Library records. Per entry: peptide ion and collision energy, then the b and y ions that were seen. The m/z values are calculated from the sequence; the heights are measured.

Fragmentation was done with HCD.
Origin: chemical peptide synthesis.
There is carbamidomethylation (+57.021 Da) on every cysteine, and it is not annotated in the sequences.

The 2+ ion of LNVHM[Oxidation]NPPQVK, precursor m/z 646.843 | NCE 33
568.35, 999 (y5)
228.13, 684 (b2)
483.74, 525 (y8^2)
725.34, 440 (b6)
682.39, 351 (y6)
147.11, 346 (y1)
829.42, 334 (y7)
966.48, 290 (y8)
246.18, 265 (y2)
464.26, 248 (b4)
533.28, 199 (y9^2)
471.29, 198 (y4)
1047.50, 155 (b9)
611.30, 155 (b5)
590.30, 141 (y10^2)
1065.55, 91 (y9)
524.26, 85 (b9^2)
822.39, 81 (b7)
327.20, 73 (b3)
1146.57, 68 (b10)
411.70, 55 (b7^2)
460.23, 45 (b8^2)
573.79, 44 (b10^2)
374.24, 35 (y3)
363.17, 32 (b6^2)
919.45, 23 (b8)

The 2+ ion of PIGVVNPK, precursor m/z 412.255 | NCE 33
244.17, 999 (y2)
613.37, 771 (y6)
358.21, 447 (y3)
726.45, 284 (y7)
211.14, 204 (b2)
457.28, 196 (y4)
147.11, 187 (y1)
268.17, 135 (b3)
367.23, 45 (b4)

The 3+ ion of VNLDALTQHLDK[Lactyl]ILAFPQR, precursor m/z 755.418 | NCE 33
731.42, 999 (y6)
214.12, 943 (b2)
618.34, 918 (y5)
400.23, 757 (y3)
547.30, 641 (y4)
1159.65, 596 (y9)
1272.73, 480 (y10)
969.53, 388 (y16^2)
1409.79, 378 (y11)
844.50, 340 (y7)
705.40, 318 (y11^2)
912.01, 312 (y15^2)
1044.62, 309 (y8)
1026.07, 294 (y17^2)
175.12, 240 (y1)
819.95, 181 (y13^2)
876.49, 164 (y14^2)
1083.09, 138 (y18^2)
1537.85, 120 (y12)
1220.63, 110 (b11)
327.20, 104 (b3)
1638.90, 96 (y13)
1420.74, 77 (b12)
710.88, 62 (b12^2)
442.23, 59 (b4)
626.35, 41 (b6)
1105.60, 41 (b10)
513.27, 34 (b5)
303.18, 32 (y2)
274.15, 31 (y4^2)
992.52, 30 (b9)
767.42, 30 (b13^2)
1533.83, 25 (b13)
610.82, 22 (b11^2)
727.40, 21 (b7)

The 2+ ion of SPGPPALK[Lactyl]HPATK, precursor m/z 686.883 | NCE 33
1034.60, 999 (y9)
566.33, 873 (y10^2)
416.25, 755 (y4)
147.11, 466 (y1)
1188.67, 435 (y11)
594.84, 400 (y11^2)
1131.65, 348 (y10)
517.80, 333 (y9^2)
248.16, 309 (y2)
553.31, 280 (y5)
242.11, 278 (b3)
185.09, 256 (b2)
866.51, 255 (y7)
753.43, 252 (y6)
937.55, 208 (y8)
643.37, 189 (y12^2)
339.17, 188 (b4)
957.52, 186 (b9)

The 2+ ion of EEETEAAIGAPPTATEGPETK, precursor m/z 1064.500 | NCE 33
1127.56, 999 (y11)
1255.62, 334 (y13)
531.28, 166 (y5)
1368.70, 117 (y14)
1198.59, 85 (y12)
1030.51, 83 (y10)
760.30, 68 (b7)
660.32, 64 (y6)
1439.74, 62 (y15)
761.37, 62 (y7)
689.26, 48 (b6)
259.09, 44 (b2)
832.40, 43 (y8)
388.14, 38 (b3)
474.26, 34 (y4)
933.45, 34 (y9)
1510.77, 27 (y16)
377.20, 25 (y3)
489.18, 20 (b4)

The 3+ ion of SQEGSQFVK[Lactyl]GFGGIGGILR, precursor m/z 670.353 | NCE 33
946.55, 999 (y10)
742.46, 904 (y8)
515.33, 711 (y5)
889.53, 346 (y9)
1146.66, 328 (y11)
685.44, 320 (y7)
216.10, 273 (b2)
175.12, 196 (y1)
764.32, 125 (b7)
458.31, 124 (y4)
628.41, 94 (y6)
345.14, 93 (b3)
863.39, 91 (b8)
617.25, 77 (b6)
288.20, 67 (y2)
402.16, 64 (b4)
1120.53, 54 (b10)
573.84, 53 (y11^2)
1245.73, 49 (y12)
776.38, 42 (b15^2)
401.29, 29 (y3)
1063.51, 26 (b9)
489.19, 20 (b5)
1381.64, 19 (b13)
314.71, 14 (y6^2)

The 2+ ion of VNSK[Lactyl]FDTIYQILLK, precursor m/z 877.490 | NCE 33
1253.71, 999 (y10)
1106.65, 754 (y9)
214.12, 595 (b2)
777.49, 559 (y6)
373.28, 390 (y3)
991.62, 380 (y8)
486.36, 311 (y4)
260.20, 306 (y2)
301.15, 246 (b3)
147.11, 245 (y1)
890.57, 216 (y7)
614.42, 192 (y5)
1540.86, 185 (y12)
1453.83, 126 (y11)
501.27, 82 (b4)
977.49, 81 (b8)
864.41, 53 (b7)
648.34, 36 (b5)
763.36, 30 (b6)
1140.56, 20 (b9)
1654.91, 16 (y13)
1268.62, 13 (b10)
570.78, 11 (b9^2)
727.42, 9 (y11^2)

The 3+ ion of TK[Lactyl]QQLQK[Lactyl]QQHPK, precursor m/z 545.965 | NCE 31
244.17, 999 (y2)
302.17, 672 (b2)
837.46, 473 (y6)
147.11, 432 (y1)
558.29, 342 (b4)
509.28, 320 (y4)
483.26, 306 (y7^2)
430.23, 287 (b3)
255.15, 189 (y4^2)
637.34, 186 (y5)
381.22, 177 (y3)
671.37, 165 (b5)
336.19, 152 (b5^2)
767.92, 146 (y11^2)
603.83, 136 (y9^2)
965.52, 124 (y7)
1078.60, 105 (y8)
667.86, 102 (y10^2)
500.28, 61 (b7^2)
539.80, 43 (y8^2)
279.65, 31 (b4^2)
191.12, 8 (y3^2)

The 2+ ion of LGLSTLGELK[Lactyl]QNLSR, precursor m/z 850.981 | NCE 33
1116.60, 999 (y9)
1229.68, 330 (y10)
930.54, 273 (y7)
817.45, 227 (y6)
1330.73, 203 (y11)
1059.58, 180 (y8)
1417.76, 176 (y12)
617.34, 149 (y5)
489.28, 92 (y4)
284.20, 91 (b3)
175.12, 73 (y1)
262.15, 72 (y2)
171.11, 70 (b2)
375.24, 43 (y3)
371.23, 30 (b4)
472.28, 28 (b5)
1212.68, 19 (b11)
1530.85, 16 (y13)
615.35, 15 (y10^2)
1587.87, 12 (y14)
771.42, 11 (b8)
585.36, 10 (b6)

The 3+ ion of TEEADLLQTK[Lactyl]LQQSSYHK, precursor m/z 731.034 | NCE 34
231.10, 999 (b2)
990.50, 617 (y8)
1291.66, 552 (y10)
877.42, 327 (y7)
1190.62, 310 (y9)
621.30, 274 (y5)
1419.72, 257 (y11)
360.14, 232 (b3)
284.17, 220 (y2)
749.36, 212 (y6)
534.27, 148 (y4)
147.11, 136 (y1)
447.24, 121 (y3)
659.29, 115 (b6)
546.20, 93 (b5)
766.91, 91 (y12^2)
1532.81, 90 (y12)
710.36, 85 (y11^2)
595.81, 61 (y9^2)
646.34, 45 (y10^2)
829.42, 41 (b14^2)
772.37, 38 (b7)
823.45, 36 (y13^2)
1001.48, 30 (b9)
900.43, 27 (b8)
431.18, 26 (b4)
981.00, 24 (y16^2)
880.96, 23 (y14^2)
954.47, 22 (b16^2)
916.48, 20 (y15^2)

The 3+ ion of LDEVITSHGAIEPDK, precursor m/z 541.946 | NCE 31
229.12, 999 (b2)
359.19, 771 (y3)
584.30, 479 (y11^2)
147.11, 454 (y1)
527.76, 426 (y10^2)
633.84, 294 (y12^2)
1054.52, 287 (y10)
729.38, 282 (y7)
433.72, 277 (y8^2)
755.87, 267 (y14^2)
358.16, 248 (b3)
457.23, 224 (b4)
866.44, 189 (y8)
698.36, 178 (y13^2)
477.24, 168 (y9^2)
953.47, 164 (y9)
262.14, 126 (y2)
488.24, 99 (y4)
672.36, 96 (y6)
1167.60, 84 (y11)
601.32, 47 (y5)
633.32, 37 (b12^2)
671.36, 30 (b6)
1023.51, 15 (b10)
476.74, 13 (b9^2)
570.31, 11 (b5)
1266.67, 10 (y12)
448.23, 5 (b8^2)
1136.59, 1 (b11)

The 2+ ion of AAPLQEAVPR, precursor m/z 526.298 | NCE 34
175.12, 999 (y1)
240.13, 688 (b3)
610.32, 328 (b6)
353.22, 256 (b4)
681.36, 172 (b7)
272.17, 132 (y2)
143.08, 121 (b2)
481.28, 110 (b5)

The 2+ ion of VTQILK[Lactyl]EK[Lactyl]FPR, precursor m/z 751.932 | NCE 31
1061.60, 999 (y7)
948.51, 879 (y6)
272.17, 715 (y2)
329.18, 692 (b3)
748.40, 567 (y5)
1174.68, 501 (y8)
619.36, 439 (y4)
419.24, 382 (y3)
175.12, 343 (y1)
201.12, 209 (b2)
442.27, 189 (b4)
474.76, 96 (y6^2)
1302.74, 82 (y9)
884.51, 42 (b7)
755.47, 39 (b6)
531.30, 33 (y7^2)
702.40, 33 (y10^2)
651.87, 30 (y9^2)
555.35, 28 (b5)
1084.62, 28 (b8)
1403.79, 12 (y10)
378.24, 9 (b6^2)

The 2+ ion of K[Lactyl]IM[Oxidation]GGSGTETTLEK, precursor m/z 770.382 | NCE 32
1079.52, 999 (y11)
1226.56, 590 (y12)
878.45, 318 (y8)
276.16, 283 (y2)
147.11, 254 (y1)
461.24, 217 (b3)
314.21, 213 (b2)
389.24, 200 (y3)
965.48, 181 (y9)
591.33, 146 (y5)
720.38, 69 (y6)
697.33, 67 (b13^2)
490.29, 42 (y4)
1151.52, 42 (b11)